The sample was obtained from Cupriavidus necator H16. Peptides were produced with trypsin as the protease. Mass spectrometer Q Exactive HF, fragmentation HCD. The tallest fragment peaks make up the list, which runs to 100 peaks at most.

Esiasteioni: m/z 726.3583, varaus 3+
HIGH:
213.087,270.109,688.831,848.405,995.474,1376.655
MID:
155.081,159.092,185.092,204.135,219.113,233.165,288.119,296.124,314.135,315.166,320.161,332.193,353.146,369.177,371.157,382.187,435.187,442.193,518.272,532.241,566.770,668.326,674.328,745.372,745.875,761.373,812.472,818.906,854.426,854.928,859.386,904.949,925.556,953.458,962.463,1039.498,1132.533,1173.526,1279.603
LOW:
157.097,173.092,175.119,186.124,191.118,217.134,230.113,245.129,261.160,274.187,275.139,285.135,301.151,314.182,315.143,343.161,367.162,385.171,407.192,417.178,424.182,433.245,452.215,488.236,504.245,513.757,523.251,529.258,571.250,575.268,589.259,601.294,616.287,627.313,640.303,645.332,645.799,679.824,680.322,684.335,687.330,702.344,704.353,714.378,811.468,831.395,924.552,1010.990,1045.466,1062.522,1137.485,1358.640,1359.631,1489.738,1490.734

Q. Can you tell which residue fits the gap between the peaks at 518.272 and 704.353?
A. gap=186.081; residue=tryptophan (W); residue mass=186.079

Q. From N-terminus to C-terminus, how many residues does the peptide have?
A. Number of residues: 19.

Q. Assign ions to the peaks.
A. 155.081 is GP internal | 157.097 is b2+ | 159.092 is Imm-W | 173.092 is TA internal | 185.092 is PD-CO internal | 186.124 is y2-H2O+ | 191.118 is AF-CO internal | 204.135 is y2+ | 213.087 is PD internal | 217.134 is PF-CO internal | 219.113 is AF internal | 233.165 is FI-CO internal | 245.129 is PF internal | 261.160 is FI internal | 270.109 is GPD internal | 285.135 is FH internal | 288.119 is DTA internal | 296.124 is PDT-H2O internal | 314.135 is PDT internal | 314.182 is y3-H2O+ | 315.143 is WQ internal | 315.166 is y3-NH3+ | 320.161 is TAF internal | 332.193 is y3+ | 369.177 is b4+ | 371.157 is GPDT internal | 382.187 is PFH internal | 385.171 is PDTA internal | 433.245 is TAFI internal | 435.187 is DTAF internal | 452.215 is b5-H2O+ | 518.272 is y4+ | 523.251 is b6-H2O+ | 529.258 is PFHF internal | 532.241 is PDTAF internal | 566.770 is y9++ | 616.287 is PFHFS internal | 640.303 is y10++ | 674.328 is y17+++ | 679.824 is y11-H2O++ | 680.322 is y11-NH3++ | 687.330 is y5-NH3+ | 688.831 is y11++ | 704.353 is y5+ | 745.372 is y12++ | 745.875 is y12++ M+1 | 761.373 is y6+ | 818.906 is y13++ | 848.405 is y7+ | 854.426 is y14++ | 854.928 is y14++ M+1 | 904.949 is y15++ | 953.458 is y16-H2O++ | 962.463 is y16++ | 995.474 is y8+ | 1010.990 is y17++ | 1039.498 is y18++ | 1132.533 is y9+ | 1279.603 is y10+ | 1358.640 is y11-H2O+ | 1359.631 is y11-NH3+ | 1376.655 is y11+ | 1489.738 is y12+ | 1490.734 is y12+ M+1

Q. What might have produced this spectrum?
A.
1. VGPDTAFIPFHFSGWWQGK (prob. 99%)
Likely co-fragmented peptide: ELRDIIAILGM(+15.99)DELSPEDK, 3+, precursor 725.04. Ions: 488.236 is y4+ | 575.268 is y5+ | 811.468 is b7+ | 924.552 is b8+